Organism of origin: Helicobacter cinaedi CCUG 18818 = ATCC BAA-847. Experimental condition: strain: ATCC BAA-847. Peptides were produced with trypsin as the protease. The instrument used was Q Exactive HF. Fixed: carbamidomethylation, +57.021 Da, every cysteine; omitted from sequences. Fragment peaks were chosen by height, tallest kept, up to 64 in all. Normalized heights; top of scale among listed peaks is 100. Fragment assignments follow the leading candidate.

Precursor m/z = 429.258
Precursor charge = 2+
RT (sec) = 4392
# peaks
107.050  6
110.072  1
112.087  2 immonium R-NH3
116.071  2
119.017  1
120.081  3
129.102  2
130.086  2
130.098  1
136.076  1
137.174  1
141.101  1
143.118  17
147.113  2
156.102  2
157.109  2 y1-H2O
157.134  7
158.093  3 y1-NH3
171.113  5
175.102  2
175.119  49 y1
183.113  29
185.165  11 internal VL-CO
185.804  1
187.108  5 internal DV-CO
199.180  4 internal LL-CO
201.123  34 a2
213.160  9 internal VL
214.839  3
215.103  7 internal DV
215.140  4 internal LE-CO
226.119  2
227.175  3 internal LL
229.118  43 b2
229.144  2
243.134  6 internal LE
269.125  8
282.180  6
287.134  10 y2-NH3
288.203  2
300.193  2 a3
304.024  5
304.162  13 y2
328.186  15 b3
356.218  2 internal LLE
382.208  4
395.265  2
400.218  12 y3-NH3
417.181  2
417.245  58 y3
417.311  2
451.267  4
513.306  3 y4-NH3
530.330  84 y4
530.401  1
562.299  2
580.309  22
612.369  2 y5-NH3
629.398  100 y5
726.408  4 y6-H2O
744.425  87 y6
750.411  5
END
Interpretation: LDVLLER
Match probability: 0.99
Mods: none
Molecular formula: C38H68N10O12
Cleavages seen: 6 of 6
Precursor neutral mass: 856.501 Da